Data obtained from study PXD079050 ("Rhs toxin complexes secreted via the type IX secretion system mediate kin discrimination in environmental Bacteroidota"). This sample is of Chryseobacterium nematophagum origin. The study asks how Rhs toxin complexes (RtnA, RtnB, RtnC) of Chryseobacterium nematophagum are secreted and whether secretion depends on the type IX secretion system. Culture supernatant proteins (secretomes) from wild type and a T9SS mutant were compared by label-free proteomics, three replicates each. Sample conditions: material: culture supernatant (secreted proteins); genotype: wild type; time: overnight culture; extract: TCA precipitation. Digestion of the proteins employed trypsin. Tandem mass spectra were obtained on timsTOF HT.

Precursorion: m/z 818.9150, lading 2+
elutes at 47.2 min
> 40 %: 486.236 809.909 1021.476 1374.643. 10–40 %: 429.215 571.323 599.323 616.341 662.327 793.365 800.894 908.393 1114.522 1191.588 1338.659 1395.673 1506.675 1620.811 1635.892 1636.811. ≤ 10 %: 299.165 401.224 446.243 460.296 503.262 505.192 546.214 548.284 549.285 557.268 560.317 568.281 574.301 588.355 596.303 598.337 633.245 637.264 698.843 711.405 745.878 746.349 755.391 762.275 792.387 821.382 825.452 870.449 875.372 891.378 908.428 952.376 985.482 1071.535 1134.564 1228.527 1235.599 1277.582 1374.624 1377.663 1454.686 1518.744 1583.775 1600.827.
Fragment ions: 429.215 = b4-NH3, 446.243 = b4, 486.236 = b5-NH3, 503.262 = b5, 546.214 = int(MNYH), 548.284 = y4, 588.355 = a6, 596.303 = y10(2+), 598.337 = b6-H2O, 599.323 = b6-NH3, 616.341 = b6, 662.327 = y5, 745.878 = y13-H2O(2+), 793.365 = y6, 809.909 = prec-H2O(2+), 891.378 = y7-NH3, 908.393 = y7, 1021.476 = y8, 1071.535 = b10-H2O, 1134.564 = y9, 1191.588 = y10, 1338.659 = y11, 1377.663 = y12-H2O, 1395.673 = y12, 1636.811 = prec
Hits: {"QLGFGILDMNYHTK": 0.99}
Mods: none
Formula: C74H113N19O21S
Monoisotopic mass: 1635.8079 Da
Precursor error: +4.6 ppm
Intensity explained: 55%